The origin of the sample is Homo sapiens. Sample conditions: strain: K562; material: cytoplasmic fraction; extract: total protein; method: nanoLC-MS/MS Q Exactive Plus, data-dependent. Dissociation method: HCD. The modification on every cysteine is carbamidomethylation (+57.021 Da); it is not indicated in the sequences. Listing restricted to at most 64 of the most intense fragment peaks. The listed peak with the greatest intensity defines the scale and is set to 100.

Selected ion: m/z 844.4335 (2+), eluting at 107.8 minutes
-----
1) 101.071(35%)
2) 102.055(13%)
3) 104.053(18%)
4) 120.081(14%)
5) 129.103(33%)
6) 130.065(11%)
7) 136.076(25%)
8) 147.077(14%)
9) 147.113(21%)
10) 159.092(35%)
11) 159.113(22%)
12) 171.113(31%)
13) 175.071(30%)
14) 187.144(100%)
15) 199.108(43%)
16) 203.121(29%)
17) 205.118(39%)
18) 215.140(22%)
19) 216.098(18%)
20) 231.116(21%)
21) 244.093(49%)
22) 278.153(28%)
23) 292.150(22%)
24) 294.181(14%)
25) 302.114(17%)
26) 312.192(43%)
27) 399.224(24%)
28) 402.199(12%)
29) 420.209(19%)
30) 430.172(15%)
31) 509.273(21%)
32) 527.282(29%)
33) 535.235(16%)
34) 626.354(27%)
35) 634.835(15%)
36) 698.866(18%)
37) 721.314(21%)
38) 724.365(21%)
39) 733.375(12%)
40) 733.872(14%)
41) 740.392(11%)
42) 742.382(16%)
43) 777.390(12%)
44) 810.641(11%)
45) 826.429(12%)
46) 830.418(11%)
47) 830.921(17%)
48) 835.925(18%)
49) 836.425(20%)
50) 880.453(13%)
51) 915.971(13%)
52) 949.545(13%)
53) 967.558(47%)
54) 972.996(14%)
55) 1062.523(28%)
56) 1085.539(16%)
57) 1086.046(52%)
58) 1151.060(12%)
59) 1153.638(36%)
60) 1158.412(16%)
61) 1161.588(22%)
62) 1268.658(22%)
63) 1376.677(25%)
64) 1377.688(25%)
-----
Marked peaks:
- 101.071: immonium Q
- 147.077: int. SS-CO
- 159.092: immonium W
- 171.113: a2
- 175.071: int. SS
- 199.108: b2
- 205.118: y2
- 216.098: int. SQ
- 244.093: int. DQ
- 292.150: y3
- 294.181: b3-H2O
- 302.114: int. WD
- 312.192: b3
- 399.224: b4
- 402.199: y4-H2O
- 420.209: y4
- 430.172: int. WDQ
- 509.273: b5-H2O
- 527.282: b5
- 535.235: y5
- 626.354: b6
- 634.835: b11 2+
- 698.866: b12 2+
- 721.314: y6
- 733.375: b13-H2O 2+
- 733.872: b13-NH3 2+
- 740.392: b7
- 742.382: b13 2+
- 777.390: b14-NH3 2+
- 835.925: prec-NH3 2+
- 836.425: prec-NH3 2+ isotope
- 949.545: b9-H2O
- 967.558: b9
- 1062.523: y9
- 1153.638: b10
- 1161.588: y10
- 1268.658: b11
- 1376.677: y12
- 1377.688: y12 isotope
First choice: TPLSQVNKVWDQSSV (0.99)
Mods: none
Chemical formula: C74H118N20O25
Error: -3.1 ppm
Backbone bonds with an ion: 11 of 14
Precursor neutral mass: 1686.852 Da